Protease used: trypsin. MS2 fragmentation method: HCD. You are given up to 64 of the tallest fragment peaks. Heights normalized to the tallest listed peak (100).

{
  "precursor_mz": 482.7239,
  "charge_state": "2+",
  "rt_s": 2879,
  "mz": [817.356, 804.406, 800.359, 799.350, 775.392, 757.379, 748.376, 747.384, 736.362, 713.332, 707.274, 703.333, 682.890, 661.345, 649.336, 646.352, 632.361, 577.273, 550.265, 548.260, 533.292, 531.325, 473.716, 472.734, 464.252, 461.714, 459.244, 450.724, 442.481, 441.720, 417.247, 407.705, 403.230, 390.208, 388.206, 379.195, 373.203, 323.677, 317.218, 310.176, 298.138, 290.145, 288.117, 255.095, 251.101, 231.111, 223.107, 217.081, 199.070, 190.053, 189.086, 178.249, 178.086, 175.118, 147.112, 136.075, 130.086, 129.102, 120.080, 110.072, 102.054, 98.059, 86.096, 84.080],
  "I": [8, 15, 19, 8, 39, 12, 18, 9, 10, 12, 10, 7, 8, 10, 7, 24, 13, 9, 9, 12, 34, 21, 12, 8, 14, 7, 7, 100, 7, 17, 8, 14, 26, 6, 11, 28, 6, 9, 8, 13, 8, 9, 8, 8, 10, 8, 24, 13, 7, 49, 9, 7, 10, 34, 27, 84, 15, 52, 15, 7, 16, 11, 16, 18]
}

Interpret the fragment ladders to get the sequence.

The precursor ion at m/z 482.7239 carries charge 2+, so its neutral mass is 963.433 Da.

From a start of water plus a proton (19.018), the y ions read from the C-terminal end:
y1 175.118: +156.100 = R
y2 290.145: +115.027 = D
y3 403.230: +113.085 = L/I
y4 531.325: +128.095 = K
y5 646.352: +115.027 = D
y6 775.392: +129.040 = E
Interval from the last y ion to the full peptide (MH+): 189.05 = M(+15.99) with the terminal +42.01

The matching peptide is (ac)-M(ox)EDKLDR; 963.433 Da is its calculated mass. Caveat: nothing in these steps tells L from I.

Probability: 99%
Assigned peaks: y1 (175.12), y2 (290.15), y3 (403.23), y4 (531.33), y5 (646.35), y5^2 (323.68), y6 (775.39), b1 (190.05), y6-H2O (757.38), y6-H2O^2 (379.20), b2-CH4SO (255.10), precursor-CH4SO^2 (450.72), precursor-H2O^2 (473.72), Imm-K-NH3 (84.08), Imm-L/I (86.10), Imm-E (102.05)